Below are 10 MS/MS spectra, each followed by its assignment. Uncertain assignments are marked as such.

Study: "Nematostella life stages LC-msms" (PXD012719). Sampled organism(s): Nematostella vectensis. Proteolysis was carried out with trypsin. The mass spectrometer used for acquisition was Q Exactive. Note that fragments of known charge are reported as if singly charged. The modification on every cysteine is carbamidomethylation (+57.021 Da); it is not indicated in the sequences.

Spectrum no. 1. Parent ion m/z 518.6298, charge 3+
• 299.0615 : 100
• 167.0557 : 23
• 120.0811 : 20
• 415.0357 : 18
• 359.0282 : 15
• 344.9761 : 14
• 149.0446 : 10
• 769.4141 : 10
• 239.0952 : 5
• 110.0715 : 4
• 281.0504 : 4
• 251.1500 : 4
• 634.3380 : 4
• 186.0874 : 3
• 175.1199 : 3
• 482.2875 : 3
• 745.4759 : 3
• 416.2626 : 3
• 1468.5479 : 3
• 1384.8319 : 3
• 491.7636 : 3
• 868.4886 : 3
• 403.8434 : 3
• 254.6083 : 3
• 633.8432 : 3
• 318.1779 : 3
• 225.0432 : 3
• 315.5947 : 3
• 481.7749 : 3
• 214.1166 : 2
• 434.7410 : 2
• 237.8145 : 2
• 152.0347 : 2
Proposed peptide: [-17.0265]-QQTTIISLNQRLR
Confidence: 0.25
Could also be: KTAPLEEQVNRLR (0.10)
Interpreted peaks, assuming the first: 175.1199 y1, 633.8432 b11(2+), 868.4886 b8

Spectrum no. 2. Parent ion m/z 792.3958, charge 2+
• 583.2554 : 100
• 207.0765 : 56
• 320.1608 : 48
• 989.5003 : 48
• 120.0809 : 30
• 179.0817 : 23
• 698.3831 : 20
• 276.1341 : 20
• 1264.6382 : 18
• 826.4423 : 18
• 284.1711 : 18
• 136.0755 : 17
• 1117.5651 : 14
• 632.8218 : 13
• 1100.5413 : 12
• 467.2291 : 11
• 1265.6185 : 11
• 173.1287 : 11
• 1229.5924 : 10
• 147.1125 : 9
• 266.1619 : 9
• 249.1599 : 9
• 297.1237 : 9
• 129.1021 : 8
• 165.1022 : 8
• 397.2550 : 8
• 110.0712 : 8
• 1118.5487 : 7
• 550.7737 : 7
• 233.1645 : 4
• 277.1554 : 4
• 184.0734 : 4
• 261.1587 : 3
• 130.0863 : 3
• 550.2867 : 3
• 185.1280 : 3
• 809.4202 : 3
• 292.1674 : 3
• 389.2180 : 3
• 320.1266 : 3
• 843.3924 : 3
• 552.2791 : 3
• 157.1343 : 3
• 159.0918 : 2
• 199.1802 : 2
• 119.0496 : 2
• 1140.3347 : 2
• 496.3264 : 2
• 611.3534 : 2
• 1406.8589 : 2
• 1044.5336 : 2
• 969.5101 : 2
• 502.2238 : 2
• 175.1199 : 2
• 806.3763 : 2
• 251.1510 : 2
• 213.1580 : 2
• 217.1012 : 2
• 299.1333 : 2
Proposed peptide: no reliable match

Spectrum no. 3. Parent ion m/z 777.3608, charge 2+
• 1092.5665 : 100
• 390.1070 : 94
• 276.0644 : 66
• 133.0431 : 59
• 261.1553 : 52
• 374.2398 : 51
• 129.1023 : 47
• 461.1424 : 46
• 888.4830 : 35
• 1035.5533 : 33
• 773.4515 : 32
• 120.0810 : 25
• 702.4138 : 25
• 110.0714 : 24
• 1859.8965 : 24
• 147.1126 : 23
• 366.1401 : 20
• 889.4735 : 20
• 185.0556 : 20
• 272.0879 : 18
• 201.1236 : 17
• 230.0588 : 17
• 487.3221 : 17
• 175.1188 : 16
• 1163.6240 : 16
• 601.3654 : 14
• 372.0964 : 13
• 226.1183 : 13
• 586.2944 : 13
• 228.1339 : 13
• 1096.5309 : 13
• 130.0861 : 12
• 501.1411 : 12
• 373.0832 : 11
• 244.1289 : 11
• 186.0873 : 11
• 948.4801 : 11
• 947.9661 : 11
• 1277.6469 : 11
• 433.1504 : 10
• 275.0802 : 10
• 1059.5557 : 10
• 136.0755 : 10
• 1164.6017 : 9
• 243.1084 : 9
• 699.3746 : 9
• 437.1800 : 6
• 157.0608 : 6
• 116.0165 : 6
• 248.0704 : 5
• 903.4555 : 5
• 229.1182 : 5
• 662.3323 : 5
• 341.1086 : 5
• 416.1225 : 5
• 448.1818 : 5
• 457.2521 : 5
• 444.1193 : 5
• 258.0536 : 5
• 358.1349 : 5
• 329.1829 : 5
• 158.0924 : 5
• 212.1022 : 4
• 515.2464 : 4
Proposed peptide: no reliable match

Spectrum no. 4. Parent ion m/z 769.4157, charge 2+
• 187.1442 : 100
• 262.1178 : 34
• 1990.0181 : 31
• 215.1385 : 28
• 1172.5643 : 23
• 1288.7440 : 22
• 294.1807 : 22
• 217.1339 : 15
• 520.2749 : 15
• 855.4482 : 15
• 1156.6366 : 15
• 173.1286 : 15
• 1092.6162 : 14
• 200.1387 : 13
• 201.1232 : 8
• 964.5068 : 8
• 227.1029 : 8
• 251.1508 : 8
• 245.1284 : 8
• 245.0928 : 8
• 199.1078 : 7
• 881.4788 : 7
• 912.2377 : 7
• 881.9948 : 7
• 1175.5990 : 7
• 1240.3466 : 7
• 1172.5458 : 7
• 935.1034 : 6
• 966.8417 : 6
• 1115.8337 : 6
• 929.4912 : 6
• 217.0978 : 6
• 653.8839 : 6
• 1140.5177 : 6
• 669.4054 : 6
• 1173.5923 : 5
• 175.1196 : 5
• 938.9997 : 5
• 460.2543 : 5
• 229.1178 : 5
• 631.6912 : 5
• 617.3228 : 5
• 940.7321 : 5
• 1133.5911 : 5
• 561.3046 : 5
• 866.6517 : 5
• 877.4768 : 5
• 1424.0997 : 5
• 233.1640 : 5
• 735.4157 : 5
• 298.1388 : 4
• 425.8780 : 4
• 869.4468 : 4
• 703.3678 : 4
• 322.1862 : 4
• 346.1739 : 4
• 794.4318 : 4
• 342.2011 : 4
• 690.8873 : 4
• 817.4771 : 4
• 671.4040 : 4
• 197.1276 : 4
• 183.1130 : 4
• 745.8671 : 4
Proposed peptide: not identified

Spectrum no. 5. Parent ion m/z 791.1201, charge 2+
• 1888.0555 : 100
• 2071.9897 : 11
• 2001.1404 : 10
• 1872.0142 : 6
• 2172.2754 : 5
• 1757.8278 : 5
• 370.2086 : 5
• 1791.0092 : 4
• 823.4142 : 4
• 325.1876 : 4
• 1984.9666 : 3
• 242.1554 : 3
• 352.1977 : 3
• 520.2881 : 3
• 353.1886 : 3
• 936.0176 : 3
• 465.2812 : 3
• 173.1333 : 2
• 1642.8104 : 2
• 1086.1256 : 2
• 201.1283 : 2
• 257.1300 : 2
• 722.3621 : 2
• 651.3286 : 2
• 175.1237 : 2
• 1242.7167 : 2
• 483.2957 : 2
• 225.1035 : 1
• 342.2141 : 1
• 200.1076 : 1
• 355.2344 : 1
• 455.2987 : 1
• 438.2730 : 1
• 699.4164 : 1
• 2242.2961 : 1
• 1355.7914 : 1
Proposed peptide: none found

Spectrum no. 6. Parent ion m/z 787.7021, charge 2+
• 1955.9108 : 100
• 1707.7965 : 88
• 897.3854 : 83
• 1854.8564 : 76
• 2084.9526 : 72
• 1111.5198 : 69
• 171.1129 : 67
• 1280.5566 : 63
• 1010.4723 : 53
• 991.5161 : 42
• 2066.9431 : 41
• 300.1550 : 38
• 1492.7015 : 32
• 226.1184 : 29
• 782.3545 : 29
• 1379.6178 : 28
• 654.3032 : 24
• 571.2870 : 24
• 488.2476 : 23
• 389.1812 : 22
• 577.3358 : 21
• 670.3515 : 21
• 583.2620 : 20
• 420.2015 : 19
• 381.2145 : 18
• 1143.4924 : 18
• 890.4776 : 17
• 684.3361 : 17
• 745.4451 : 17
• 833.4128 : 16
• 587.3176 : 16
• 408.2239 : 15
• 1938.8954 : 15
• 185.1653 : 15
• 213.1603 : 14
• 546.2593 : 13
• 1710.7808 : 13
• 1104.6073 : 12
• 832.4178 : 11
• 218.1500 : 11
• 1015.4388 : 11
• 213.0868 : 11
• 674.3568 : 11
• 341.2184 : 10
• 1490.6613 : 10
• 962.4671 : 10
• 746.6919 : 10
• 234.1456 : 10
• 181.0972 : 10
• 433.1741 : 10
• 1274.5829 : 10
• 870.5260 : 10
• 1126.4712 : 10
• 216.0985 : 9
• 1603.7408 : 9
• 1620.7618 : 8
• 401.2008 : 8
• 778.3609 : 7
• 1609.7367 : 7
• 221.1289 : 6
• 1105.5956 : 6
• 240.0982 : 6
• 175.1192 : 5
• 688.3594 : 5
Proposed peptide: no peptide assigned

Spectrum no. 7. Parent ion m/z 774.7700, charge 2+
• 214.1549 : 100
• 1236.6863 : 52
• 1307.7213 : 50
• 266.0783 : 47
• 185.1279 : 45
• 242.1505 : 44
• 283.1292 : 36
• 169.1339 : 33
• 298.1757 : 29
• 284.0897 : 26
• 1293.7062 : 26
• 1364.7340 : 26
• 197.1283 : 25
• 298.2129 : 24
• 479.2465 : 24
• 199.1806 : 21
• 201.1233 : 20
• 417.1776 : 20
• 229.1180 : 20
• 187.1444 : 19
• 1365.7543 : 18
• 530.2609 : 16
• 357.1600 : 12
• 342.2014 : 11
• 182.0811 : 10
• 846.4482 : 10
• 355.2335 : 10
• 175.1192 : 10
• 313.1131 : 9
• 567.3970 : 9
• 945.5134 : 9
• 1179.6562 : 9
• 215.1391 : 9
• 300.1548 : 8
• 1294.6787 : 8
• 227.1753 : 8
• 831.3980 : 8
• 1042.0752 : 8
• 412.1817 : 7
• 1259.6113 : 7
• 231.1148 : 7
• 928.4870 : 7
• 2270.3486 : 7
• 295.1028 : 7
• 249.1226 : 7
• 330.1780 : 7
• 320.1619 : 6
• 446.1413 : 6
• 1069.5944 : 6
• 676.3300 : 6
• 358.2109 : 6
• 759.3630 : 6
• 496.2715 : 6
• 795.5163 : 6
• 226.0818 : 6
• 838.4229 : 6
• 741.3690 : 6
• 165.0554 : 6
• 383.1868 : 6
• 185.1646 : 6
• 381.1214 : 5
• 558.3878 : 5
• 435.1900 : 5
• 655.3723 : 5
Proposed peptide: none found

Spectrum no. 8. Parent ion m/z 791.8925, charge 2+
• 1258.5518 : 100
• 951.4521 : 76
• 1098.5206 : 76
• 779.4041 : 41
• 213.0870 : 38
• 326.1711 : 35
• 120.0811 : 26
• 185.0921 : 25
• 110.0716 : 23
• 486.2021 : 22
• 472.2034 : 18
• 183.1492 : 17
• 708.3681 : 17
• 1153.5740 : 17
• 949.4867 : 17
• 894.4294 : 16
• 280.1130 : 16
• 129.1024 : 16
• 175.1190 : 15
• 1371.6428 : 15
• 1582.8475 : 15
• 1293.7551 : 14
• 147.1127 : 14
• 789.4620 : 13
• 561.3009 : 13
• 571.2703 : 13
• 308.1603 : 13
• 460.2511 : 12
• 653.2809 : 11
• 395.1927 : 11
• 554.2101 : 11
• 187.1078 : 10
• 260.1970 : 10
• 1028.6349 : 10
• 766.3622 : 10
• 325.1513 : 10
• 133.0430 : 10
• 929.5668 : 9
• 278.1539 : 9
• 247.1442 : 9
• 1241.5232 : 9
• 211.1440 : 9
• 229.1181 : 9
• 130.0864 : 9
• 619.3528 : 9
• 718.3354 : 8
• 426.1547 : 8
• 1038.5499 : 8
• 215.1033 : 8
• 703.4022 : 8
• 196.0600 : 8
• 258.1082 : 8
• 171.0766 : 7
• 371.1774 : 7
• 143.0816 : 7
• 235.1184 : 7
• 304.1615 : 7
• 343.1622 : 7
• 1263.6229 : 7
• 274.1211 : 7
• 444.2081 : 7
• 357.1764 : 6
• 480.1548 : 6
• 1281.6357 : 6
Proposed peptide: unassigned

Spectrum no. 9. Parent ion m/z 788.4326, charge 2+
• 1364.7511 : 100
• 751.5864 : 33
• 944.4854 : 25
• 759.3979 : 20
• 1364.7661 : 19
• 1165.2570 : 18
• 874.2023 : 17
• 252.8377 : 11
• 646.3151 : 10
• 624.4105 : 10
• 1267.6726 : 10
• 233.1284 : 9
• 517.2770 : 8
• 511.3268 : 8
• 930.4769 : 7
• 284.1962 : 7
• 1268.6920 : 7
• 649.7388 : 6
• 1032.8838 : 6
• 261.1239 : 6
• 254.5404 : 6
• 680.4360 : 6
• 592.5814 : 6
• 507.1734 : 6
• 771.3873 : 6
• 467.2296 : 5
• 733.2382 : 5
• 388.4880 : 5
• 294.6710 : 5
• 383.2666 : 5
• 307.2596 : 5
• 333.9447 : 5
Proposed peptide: no reliable match

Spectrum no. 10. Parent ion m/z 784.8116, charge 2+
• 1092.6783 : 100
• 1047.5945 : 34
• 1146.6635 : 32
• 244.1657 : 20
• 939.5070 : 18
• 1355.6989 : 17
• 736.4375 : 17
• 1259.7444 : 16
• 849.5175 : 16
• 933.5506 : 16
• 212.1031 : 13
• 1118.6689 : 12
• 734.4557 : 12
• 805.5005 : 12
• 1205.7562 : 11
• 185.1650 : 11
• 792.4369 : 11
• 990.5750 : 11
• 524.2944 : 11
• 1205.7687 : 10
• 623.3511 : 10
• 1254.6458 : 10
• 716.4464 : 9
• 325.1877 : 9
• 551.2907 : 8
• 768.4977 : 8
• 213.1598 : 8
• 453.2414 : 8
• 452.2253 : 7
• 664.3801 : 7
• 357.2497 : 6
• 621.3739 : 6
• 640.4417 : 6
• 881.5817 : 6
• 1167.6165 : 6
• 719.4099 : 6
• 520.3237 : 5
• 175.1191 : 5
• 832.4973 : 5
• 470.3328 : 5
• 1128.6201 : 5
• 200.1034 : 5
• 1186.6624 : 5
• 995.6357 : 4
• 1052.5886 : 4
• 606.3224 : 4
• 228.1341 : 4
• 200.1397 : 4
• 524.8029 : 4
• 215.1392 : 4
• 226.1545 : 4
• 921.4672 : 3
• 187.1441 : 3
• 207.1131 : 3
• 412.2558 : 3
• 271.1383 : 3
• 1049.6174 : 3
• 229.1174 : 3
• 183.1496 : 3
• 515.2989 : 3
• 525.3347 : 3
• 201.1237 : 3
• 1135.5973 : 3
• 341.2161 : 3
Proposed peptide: not identified